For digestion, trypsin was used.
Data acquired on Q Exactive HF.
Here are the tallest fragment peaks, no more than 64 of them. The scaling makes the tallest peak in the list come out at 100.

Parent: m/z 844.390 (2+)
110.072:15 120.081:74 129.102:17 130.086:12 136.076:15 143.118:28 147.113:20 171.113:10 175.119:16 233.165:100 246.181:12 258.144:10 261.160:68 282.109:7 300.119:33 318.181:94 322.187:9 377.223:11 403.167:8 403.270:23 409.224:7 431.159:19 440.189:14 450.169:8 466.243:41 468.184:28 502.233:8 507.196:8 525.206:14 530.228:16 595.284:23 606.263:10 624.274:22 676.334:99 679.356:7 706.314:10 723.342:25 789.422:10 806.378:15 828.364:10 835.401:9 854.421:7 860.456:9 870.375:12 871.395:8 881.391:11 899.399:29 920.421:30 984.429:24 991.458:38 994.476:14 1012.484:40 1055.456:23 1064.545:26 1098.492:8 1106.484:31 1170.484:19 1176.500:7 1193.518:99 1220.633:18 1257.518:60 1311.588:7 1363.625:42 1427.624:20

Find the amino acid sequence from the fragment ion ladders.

Converting the precursor at m/z 844.390 (2+) to neutral mass gives 1686.765 Da.

The y series is read from the C-terminus and starts from water plus a proton (19.018):
y1 175.119: +156.101 = R
y2 322.187: +147.068 = F
y3 409.224: +87.037 = S
y4 466.243: +57.019 = G
y5 595.284: +129.041 = E
y6 723.342: +128.058 = Q
y7 870.375: +147.033 = M(+15.99)
y8 984.429: +114.054 = N
y9 1055.456: +71.027 = A
y10 1170.484: +115.028 = D
y11 1257.518: +87.034 = S
y13 1427.624: +170.106 = a gap (could be A + V, or G + L/I, in either order)
Going from the last y ion to the whole peptide (MH+): 260.15 = a gap (could be F + L/I, in either order)

Beginning at a proton (1.007), read the b ions from the N-terminus:
b2 261.160: +260.153 = a gap (could be F + L/I, in either order)
b3 318.181: +57.021 = G

b 318.181 plus y 1257.518 differs from the neutral mass plus two protons by 113.08 = L/I

Reading, N- to C-terminus: (260.153 Da)GLSDANM(ox)QEGSFR (unresolved stretches are given as masses). Each L may be isoleucine.

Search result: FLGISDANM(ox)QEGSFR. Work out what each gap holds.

The gap of 260.153 is FL, calculated 260.152.
The peptide's calculated mass is 1686.767 Da.

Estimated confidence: 99%
Annotation:
- 175.119: y1
- 322.187: y2
- 409.224: y3
- 466.243: y4
- 595.284: y5
- 723.342: y6
- 870.375: y7
- 984.429: y8
- 1055.456: y9
- 1170.484: y10
- 1257.518: y11
- 1427.624: y13
- 261.160: b2
- 318.181: b3
- 706.314: y6-NH3
- 806.378: y7-CH4SO
- 920.421: y8-CH4SO
- 991.458: y9-CH4SO
- 1106.484: y10-CH4SO
- 1193.518: y11-CH4SO
- 1363.625: y13-CH4SO
- 233.165: a2
- 143.118: int. LG-CO
- 171.113: int. LG
- 258.144: int. GIS
- 120.081: imm(F)